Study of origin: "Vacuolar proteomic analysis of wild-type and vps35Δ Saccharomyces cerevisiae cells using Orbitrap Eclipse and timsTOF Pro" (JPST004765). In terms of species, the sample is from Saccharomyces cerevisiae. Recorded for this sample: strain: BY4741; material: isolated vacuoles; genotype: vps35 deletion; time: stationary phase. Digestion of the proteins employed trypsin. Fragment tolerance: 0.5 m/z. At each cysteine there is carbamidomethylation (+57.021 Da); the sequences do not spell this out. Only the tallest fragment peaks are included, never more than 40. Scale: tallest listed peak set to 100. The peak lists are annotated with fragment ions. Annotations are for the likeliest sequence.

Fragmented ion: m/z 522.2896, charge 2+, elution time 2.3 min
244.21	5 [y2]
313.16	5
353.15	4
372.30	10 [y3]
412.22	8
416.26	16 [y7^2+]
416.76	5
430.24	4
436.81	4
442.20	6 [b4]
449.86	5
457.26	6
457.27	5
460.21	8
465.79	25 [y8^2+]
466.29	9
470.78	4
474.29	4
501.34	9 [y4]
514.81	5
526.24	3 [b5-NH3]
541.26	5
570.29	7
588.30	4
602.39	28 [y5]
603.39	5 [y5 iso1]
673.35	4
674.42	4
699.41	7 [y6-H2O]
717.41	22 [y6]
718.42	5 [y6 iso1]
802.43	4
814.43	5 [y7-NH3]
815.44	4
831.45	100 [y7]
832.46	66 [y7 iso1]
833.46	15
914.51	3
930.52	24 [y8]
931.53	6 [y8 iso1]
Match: IVNDTEKPK, probability 99%
PTMs: none; Formula: C45H78N12O16; Precursor mass error: -1.2 ppm; Cleavages seen: 7 of 8; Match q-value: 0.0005; From protein: Heat shock protein 42 (HSP42, Q12329); Taxon: Saccharomyces cerevisiae; Observed mass: 1042.565 Da; Residues the ladder does not order: P8-K9